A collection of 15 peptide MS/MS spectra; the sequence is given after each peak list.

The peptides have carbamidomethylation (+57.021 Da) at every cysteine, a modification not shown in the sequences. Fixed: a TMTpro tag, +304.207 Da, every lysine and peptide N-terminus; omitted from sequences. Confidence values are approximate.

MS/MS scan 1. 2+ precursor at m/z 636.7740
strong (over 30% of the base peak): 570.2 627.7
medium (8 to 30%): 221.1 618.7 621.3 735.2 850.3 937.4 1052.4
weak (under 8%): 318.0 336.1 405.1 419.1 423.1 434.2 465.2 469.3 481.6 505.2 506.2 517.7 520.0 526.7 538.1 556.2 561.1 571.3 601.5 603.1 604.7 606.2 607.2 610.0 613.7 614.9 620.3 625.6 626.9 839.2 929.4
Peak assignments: 221.1 [y2]; 336.1 [y3]; 423.1 [y4]; 538.1 [y5]; 839.2 [y8]; 434.2 [b1]; 505.2 [b2]; 735.2 [b4]; 850.3 [b5]; 937.4 [b6]; 1052.4 [b7]; 318.0 [y3-H2O]; 405.1 [y4-H2O]; 520.0 [y5-H2O]; 621.3 [y6-H2O]; 606.2 [a3]; 627.7 [parent-H2O^2+]; 506.2 [b2 13C]
What it could be: {"EAETDSDSD": "99%"}
Theoretical neutral mass: 1271.5326 Da; Precursor mass error: +0.7 ppm; Bonds covered: 6 of 8; Species: Homo sapiens

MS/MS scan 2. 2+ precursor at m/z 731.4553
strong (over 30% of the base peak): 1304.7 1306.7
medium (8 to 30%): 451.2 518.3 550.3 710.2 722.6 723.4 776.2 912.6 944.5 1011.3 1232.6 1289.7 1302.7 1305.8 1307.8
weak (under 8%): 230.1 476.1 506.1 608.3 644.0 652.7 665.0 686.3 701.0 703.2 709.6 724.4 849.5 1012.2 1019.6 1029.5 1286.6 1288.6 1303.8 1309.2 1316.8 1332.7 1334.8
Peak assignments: 451.2 [y1]; 550.3 [y2]; 944.5 [y6]; 518.3 [b2]; 686.3 [b4]; 912.6 [b6]; 722.6 [parent-H2O^2+]; 723.4 [parent-NH3^2+]
What it could be: {"GRPAPEVK": "90%"}
Theoretical neutral mass: 1460.8960 Da; Precursor mass error: +0.0 ppm; Bonds covered: 4 of 7; Species: Homo sapiens

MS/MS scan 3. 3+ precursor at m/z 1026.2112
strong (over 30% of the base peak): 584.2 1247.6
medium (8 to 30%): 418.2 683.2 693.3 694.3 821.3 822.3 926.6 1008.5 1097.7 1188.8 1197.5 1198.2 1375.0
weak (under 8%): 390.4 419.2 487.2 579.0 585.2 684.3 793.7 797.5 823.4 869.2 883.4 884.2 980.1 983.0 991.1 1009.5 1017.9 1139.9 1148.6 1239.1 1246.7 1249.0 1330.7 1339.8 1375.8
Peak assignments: 487.2 [y5]; 584.2 [y6]; 683.2 [y7]; 883.4 [y9]; 926.6 [b15^2+]; 1197.5 [b20^2+]; 1247.6 [b21^2+]; 1375.0 [b24^2+]; 1188.8 [b20-H2O^2+]; 1097.7 [b18^2+ or y11]; 585.2 [y6 13C]; 684.3 [y7 13C]
What it could be: {"HGLSEPSEITSPIQAQDVTVVPSAPGR": "90%"}
Theoretical neutral mass: 3075.6161 Da; Precursor mass error: -1.4 ppm; Bonds covered: 6 of 26; Species: Homo sapiens

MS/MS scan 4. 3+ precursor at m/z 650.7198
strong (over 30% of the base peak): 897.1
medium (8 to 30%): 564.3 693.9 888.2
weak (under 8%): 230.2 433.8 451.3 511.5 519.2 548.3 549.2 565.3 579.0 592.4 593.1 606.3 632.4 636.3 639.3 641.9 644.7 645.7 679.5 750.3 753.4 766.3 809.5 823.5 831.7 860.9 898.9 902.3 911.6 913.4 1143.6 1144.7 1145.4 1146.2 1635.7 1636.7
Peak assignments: 451.3 [y1]; 564.3 [y2]; 766.3 [y4]; 913.4 [y5]; 433.8 [b2^2+]; 519.2 [b4^2+]; 593.1 [b5^2+]; 636.3 [b6^2+]; 693.9 [b7^2+]; 750.3 [b8^2+]; 644.7 [parent-H2O^3+]; 565.3 [y2 13C]
What it could be: {"KEGNFSDLK": "99%"}
Theoretical neutral mass: 1949.1404 Da; Precursor mass error: -1.4 ppm; Bonds covered: 6 of 8; Species: Homo sapiens

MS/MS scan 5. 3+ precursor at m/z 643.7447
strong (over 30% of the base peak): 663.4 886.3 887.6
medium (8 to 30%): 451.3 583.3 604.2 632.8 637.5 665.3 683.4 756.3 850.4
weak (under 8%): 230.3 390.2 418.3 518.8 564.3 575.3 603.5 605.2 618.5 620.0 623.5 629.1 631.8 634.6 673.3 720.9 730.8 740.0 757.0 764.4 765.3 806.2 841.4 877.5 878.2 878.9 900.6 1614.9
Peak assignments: 451.3 [y1]; 564.3 [y2]; 665.3 [y3]; 764.4 [y4]; 663.4 [y6^2+]; 720.9 [y7^2+]; 756.3 [y8^2+]; 418.3 [b1]; 604.2 [b3]; 518.8 [b4^2+]; 583.3 [b5^2+]; 632.8 [b6^2+]; 683.4 [b7^2+]; 740.0 [b8^2+]; 730.8 [b8-H2O^2+]; 390.2 [a1]; 637.5 [parent-H2O^3+]; 605.2 [b3 13C]; 765.3 [y4 13C]
What it could be: {"IADKEVTIK": "99%"}
Theoretical neutral mass: 1928.2128 Da; Precursor mass error: -0.3 ppm; Bonds covered: 8 of 8; Species: Homo sapiens

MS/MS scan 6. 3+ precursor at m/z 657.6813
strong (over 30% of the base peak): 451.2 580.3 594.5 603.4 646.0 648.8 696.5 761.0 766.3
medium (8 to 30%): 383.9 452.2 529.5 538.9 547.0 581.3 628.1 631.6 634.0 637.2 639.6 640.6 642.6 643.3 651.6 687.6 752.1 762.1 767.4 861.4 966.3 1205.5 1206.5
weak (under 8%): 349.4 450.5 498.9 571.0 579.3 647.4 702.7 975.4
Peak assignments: 451.2 [y1]; 580.3 [y2]; 766.3 [y3]; 383.9 [y3^2+]; 498.9 [y5^2+]; 861.4 [b5]; 975.4 [b6]; 538.9 [b7^2+]; 1205.5 [b8]; 603.4 [b8^2+]; 696.5 [b9^2+]; 761.0 [b10^2+]; 547.0 [y6-H2O^2+]; 594.5 [b8-H2O^2+]; 651.6 [parent-H2O^3+]; 452.2 [y1 13C]; 581.3 [y2 13C]; 767.4 [y3 13C]; 1206.5 [b8 13C]
What it could be: {"QAEEVNTEWEK": "99%"}
Theoretical neutral mass: 1970.0242 Da; Precursor mass error: -1.1 ppm; Bonds covered: 6 of 10; Species: Homo sapiens

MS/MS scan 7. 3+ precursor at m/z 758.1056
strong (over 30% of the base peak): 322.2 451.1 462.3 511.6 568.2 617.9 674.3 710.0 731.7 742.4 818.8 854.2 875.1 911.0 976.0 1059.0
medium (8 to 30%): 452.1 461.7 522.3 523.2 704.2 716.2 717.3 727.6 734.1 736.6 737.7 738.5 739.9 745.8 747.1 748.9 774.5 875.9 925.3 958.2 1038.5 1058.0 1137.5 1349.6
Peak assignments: 322.2 [y2]; 854.2 [y7]; 925.3 [y8]; 1038.5 [y9]; 1137.5 [y10]; 1349.6 [y12]; 462.3 [b3^2+]; 568.2 [b5^2+]; 617.9 [b6^2+]; 674.3 [b7^2+]; 710.0 [b8^2+]; 976.0 [b13^2+]
What it could be: {"KADVIVLAGTVCDFR": "99%"}
Theoretical neutral mass: 2271.2906 Da; Precursor mass error: +1.9 ppm; Bonds covered: 6 of 14; Species: Homo sapiens

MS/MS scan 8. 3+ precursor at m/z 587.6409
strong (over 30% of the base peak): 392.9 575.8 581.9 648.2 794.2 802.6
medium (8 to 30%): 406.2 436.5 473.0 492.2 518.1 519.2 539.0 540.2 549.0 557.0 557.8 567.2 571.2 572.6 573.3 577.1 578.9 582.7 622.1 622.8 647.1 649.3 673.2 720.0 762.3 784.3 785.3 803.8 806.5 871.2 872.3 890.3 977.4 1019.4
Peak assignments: 518.1 [y4]; 647.1 [y5]; 784.3 [y6]; 392.9 [y6^2+]; 871.2 [y7]; 557.0 [y9^2+]; 406.2 [b1]; 519.2 [b2]; 648.2 [b3]; 762.3 [b4]; 890.3 [b5]; 977.4 [b6]; 794.2 [b11^2+]; 622.1 [b8^2+ or y10^2+]; 581.9 [parent-H2O^3+]; 649.3 [b3 13C]; 785.3 [y6 13C]; 872.3 [y7 13C]
What it could be: {"TLENQSHETLER": "99%"}
Theoretical neutral mass: 1759.9025 Da; Precursor mass error: -0.9 ppm; Bonds covered: 9 of 11; Species: Homo sapiens

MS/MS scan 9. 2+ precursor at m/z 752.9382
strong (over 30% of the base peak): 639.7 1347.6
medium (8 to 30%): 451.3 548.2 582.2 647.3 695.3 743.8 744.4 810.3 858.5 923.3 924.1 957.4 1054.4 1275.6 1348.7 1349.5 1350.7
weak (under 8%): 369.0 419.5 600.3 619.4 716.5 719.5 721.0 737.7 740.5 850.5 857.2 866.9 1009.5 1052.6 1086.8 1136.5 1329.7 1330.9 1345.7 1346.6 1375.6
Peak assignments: 451.3 [y1]; 582.2 [y2]; 695.3 [y3]; 858.5 [y4]; 957.4 [y5]; 548.2 [b2]; 647.3 [b3]; 810.3 [b4]; 923.3 [b5]; 1054.4 [b6]; 743.8 [parent-H2O^2+]; 924.1 [b5 13C]
What it could be: {"NEVYLMK": "99%"}
Theoretical neutral mass: 1503.8616 Da; Precursor mass error: +0.1 ppm; Bonds covered: 5 of 6; Species: Homo sapiens

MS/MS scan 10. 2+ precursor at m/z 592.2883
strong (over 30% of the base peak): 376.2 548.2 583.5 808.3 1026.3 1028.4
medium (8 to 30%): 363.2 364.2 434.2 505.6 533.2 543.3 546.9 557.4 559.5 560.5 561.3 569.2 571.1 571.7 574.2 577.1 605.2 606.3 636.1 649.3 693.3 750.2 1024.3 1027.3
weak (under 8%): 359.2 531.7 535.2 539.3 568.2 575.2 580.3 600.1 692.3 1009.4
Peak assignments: 376.2 [y3]; 750.2 [y6]; 434.2 [b1]; 533.2 [b2]; 693.3 [b3]; 808.3 [b4]; 1009.4 [b6]; 583.5 [parent-H2O^2+]
What it could be: {"EVCDNSR": "90%"}
Theoretical neutral mass: 1182.5624 Da; Precursor mass error: -0.3 ppm; Bonds covered: 5 of 6; Species: Homo sapiens

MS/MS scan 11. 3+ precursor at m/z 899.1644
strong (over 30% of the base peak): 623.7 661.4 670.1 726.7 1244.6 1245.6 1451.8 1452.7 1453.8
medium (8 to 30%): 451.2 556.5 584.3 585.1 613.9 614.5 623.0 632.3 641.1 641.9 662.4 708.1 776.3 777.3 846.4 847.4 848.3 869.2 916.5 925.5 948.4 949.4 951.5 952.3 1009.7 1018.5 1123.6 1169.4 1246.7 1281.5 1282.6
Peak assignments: 451.2 [y1]; 661.4 [y3]; 776.3 [y4]; 847.4 [y5]; 1244.6 [y9]; 623.0 [y9^2+]; 708.1 [y11^2+]; 1281.5 [b9]; 670.1 [b10^2+]; 1451.8 [b11]; 726.7 [b11^2+]; 1018.5 [b17^2+]; 951.5 [b16-H2O^2+]; 948.4 [b6 or y6]; 662.4 [y3 13C]
What it could be: {"VTAENEYGIGLPAQTADPIK": "90%"}
Theoretical neutral mass: 2694.4725 Da; Precursor mass error: -0.4 ppm; Bonds covered: 7 of 19; Species: Homo sapiens

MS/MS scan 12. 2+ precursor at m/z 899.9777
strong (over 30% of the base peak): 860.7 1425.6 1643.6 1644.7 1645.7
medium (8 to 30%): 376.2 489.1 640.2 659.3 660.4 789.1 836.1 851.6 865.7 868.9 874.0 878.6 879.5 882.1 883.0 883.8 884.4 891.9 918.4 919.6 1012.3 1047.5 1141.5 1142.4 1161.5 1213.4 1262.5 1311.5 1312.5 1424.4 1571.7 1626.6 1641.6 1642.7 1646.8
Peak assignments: 489.1 [y4]; 659.3 [y6]; 376.2 [b1]; 640.2 [b3]; 1141.5 [y10-H2O]
What it could be: {"AYTLEEEAVSVQR": "90%"}
Theoretical neutral mass: 1797.9433 Da; Precursor mass error: -1.4 ppm; Bonds covered: 4 of 12; Species: Homo sapiens

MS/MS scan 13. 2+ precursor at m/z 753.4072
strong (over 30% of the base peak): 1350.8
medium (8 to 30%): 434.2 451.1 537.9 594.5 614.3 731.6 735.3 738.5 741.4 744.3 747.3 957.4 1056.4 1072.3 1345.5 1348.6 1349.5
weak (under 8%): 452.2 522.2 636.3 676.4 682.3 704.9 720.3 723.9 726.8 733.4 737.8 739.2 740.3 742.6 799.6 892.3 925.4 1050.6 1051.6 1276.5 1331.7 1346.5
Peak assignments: 925.4 [y8]; 1072.3 [y9]; 434.2 [b1]; 682.3 [b3]; 957.4 [b6]; 1056.4 [b7]; 1331.7 [b9]; 735.3 [b4-H2O]; 744.3 [parent-H2O^2+]
What it could be: {"EFTAGFVQFR": "99%"}
Theoretical neutral mass: 1504.7999 Da; Precursor mass error: -0.0 ppm; Bonds covered: 6 of 9; Species: Homo sapiens

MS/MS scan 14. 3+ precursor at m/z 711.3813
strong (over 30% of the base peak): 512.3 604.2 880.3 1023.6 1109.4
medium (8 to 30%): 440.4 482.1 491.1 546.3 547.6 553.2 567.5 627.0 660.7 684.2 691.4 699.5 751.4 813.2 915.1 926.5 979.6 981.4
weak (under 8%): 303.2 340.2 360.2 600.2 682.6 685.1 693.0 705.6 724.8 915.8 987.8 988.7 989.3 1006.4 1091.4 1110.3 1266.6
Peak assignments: 303.2 [y2]; 553.2 [y4]; 684.2 [y5]; 813.2 [y6]; 926.5 [y7]; 1023.6 [y8]; 512.3 [y8^2+]; 627.0 [y10^2+]; 691.4 [y11^2+]; 491.1 [b1]; 604.2 [b2]; 751.4 [b3]; 880.3 [b4]; 981.4 [b5]; 1109.4 [b6]; 660.7 [b8^2+]; 724.8 [b9^2+]; 915.1 [b12^2+]; 979.6 [b13^2+]; 1006.4 [y8-NH3]; 1091.4 [b6-H2O]; 705.6 [parent-H2O^3+]; 685.1 [y5 13C]; 1110.3 [b6 13C]
What it could be: {"WLFETQPLEMIHQR": "99%"}
Theoretical neutral mass: 2131.1209 Da; Precursor mass error: +0.5 ppm; Bonds covered: 12 of 13; Species: Homo sapiens

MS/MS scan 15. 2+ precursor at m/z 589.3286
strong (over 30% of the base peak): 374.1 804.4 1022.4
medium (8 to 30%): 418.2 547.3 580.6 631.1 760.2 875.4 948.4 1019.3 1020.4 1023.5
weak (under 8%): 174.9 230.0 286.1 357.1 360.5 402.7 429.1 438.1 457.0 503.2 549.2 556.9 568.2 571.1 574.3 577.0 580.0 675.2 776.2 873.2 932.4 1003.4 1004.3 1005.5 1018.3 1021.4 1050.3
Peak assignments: 174.9 [y1]; 374.1 [y4]; 503.2 [y5]; 631.1 [y6]; 760.2 [y7]; 418.2 [b1]; 547.3 [b2]; 675.2 [b3]; 804.4 [b4]; 875.4 [b5]; 932.4 [b6]; 1003.4 [b7]; 286.1 [y3-NH3]; 357.1 [y4-NH3]; 1004.3 [b7 13C]
What it could be: {"LEQEAGAR": "99%"}
Theoretical neutral mass: 1176.6423 Da; Precursor mass error: +0.3 ppm; Bonds covered: 7 of 7; Species: Homo sapiens

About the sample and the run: Organism: Homo sapiens. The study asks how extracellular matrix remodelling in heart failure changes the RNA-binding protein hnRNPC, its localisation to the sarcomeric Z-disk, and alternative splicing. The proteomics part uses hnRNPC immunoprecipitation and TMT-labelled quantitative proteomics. Peptides were generated by digestion with trypsin. Mass spectrometer: Orbitrap Fusion Lumos. Fragmentation method: CID. Expect fragment mass errors of up to 0.5 m/z.